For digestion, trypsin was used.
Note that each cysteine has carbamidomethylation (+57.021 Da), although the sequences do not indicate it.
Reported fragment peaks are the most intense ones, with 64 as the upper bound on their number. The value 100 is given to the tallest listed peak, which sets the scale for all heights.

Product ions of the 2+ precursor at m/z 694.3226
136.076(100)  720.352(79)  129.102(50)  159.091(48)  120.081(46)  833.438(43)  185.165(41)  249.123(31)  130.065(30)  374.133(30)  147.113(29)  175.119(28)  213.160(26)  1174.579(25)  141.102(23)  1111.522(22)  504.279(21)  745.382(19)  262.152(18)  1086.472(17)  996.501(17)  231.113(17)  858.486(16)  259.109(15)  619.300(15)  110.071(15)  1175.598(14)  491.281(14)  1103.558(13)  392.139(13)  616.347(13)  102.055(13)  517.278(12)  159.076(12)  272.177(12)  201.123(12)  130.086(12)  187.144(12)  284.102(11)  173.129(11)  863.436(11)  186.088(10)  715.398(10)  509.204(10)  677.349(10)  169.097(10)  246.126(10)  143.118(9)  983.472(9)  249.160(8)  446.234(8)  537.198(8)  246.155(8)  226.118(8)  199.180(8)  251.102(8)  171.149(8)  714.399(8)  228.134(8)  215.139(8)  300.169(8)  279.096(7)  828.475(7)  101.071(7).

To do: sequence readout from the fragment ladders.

At charge 2+, a precursor m/z of 694.3226 gives a neutral mass of 1386.631 Da.

From a start of water plus a proton (19.018), the y ions read from the C-terminal end:
y1 175.119: +156.101 = R
y2 262.152: +87.033 = S
y4 504.279: +242.127 = tentatively E + L/I, or K + N, order unknown
y5 619.300: +115.021 = D
y6 720.352: +101.052 = T
y7 833.438: +113.086 = L/I
y8 996.501: +163.063 = Y
y9 1111.522: +115.021 = D
Interval from the last y ion to the full peptide (MH+): 276.12 = tentatively E + F, order unknown

Sequence with mass gaps: <gap 276.12>DYLTD<gap 242.127>SR. Leu and Ile weigh the same, so both are written L.

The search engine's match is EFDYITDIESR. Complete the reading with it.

Gap 276.12 -> EF (276.111)
Gap 242.127 -> IE (242.127)
Its calculated mass is 1386.630 Da, and the precursor gives 1386.631.

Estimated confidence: 99%
Fragment annotation:
- a1, 102.055
- imm. F, 120.081
- imm. Y, 136.076
- y1, 175.119
- internal IT-CO, 187.144
- internal IT, 215.139
- a2, 249.123
- internal DY-CO, 251.102
- b2-H2O, 259.109
- y2, 262.152
- internal DY, 279.096
- b3-H2O, 374.133
- y4, 504.279
- b4-H2O, 537.198
- y5, 619.300
- y6, 720.352
- y7, 833.438
- y8, 996.501
- y9, 1111.522